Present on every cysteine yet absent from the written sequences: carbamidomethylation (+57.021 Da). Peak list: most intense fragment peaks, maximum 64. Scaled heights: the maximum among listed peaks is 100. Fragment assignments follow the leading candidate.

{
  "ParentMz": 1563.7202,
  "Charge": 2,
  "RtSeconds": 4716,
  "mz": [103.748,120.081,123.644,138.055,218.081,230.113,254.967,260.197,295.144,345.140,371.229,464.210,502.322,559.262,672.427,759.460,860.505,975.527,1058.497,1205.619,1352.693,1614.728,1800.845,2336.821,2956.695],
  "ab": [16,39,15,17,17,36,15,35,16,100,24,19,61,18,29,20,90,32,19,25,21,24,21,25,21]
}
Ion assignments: 260.20 is y2, 502.32 is y4, 672.43 is y6, 759.46 is y7, 860.51 is y8, 975.53 is y9, 1205.62 is y11, 1352.69 is y12, 1800.85 is y16, 230.11 is b2, 345.14 is b3, 371.23 is y3-H2O, 295.14 is FF internal, 120.08 is Imm-F
Peptide matches:
1. TQDFFETETNLADDFFTEDTSGLLELK | 90%
Modifications: none | Chemical formula: C139H204N30O52 | Bonds covered: 11 of 26 | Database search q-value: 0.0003 | Protein's organism: Homo sapiens | Order taken from the database: T1-Q2, F4-L11, A12-F15, T17-E18, G22-L23, L24-E25, L26-K27

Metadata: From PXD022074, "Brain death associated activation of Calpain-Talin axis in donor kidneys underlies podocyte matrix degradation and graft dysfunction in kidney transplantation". This sample is of Homo sapiens origin. Sample details: run type: fraction series; material: kidney cortex biopsy, pooled; fraction: gel slice 08. Protein cleavage by trypsin. Note that the instrument was Q Exactive HF.